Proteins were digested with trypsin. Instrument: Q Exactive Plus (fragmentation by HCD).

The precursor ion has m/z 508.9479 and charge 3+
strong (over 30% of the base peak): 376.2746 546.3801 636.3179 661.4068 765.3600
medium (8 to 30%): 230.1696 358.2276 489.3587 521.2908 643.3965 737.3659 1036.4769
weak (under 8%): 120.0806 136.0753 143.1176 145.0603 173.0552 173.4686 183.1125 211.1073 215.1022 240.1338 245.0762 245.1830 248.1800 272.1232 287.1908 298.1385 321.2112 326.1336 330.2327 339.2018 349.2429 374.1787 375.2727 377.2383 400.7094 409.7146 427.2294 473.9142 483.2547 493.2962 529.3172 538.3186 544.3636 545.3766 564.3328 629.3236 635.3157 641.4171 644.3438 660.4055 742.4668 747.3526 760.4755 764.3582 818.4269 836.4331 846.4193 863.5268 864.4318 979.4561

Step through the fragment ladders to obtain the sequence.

The precursor ion at m/z 508.9479 carries charge 3+, so its neutral mass is 1523.822 Da.

Beginning at water plus a proton (19.018), read the y ions from the C-terminus:
y1 376.2746: +357.2568 = K(+229.16)
y2 489.3587: +113.0841 = L/I
y3 546.3801: +57.0214 = G
y4 661.4068: +115.0267 = D
y5 760.4755: +99.0687 = V
Remainder from the last y ion to MH+: 764.35 = a gap (residues unknown)

Stepping through the b ions from the N-terminus, beginning from a proton (1.007):
b1 287.1908: +286.1835 = G with the terminal +229.16
b2 358.2276: +71.0368 = A
b3 521.2908: +163.0632 = Y
b4 636.3179: +115.0271 = D
b5 765.3600: +129.0421 = E
b6 864.4318: +99.0718 = V
b7 979.4561: +115.0243 = D
b8 1036.4769: +57.0208 = G
The last b ion falls 470.34 short of MH+ minus water, which corresponds to a gap consistent with K(+229.16) + L/I

The sequence assigned to this spectrum is (tmt)-GAYDEVDGLK(tmt), and its computed mass is 1523.824 Da. Note that the steps do not separate L from I.

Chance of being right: 99%
Fragment assignments: {"imm Y": 136.08, "internal DG-28": 145.06, "internal DG": 173.06, "internal VD": 215.10, "intact tag": 230.17, "internal DE": 245.08, "y2^2": 245.18, "internal VDG": 272.12, "b1": 287.19, "a2": 330.23, "b2": 358.23, "y1": 376.27, "y2": 489.36, "a3": 493.30, "b3": 521.29, "y3": 546.38, "b4": 636.32, "y4-18": 643.40, "y4": 661.41, "a5": 737.37, "y5-18": 742.47, "b5-18": 747.35, "y5": 760.48, "b5": 765.36, "a6": 836.43, "b6-18": 846.42, "b6": 864.43, "b7": 979.46, "b8": 1036.48}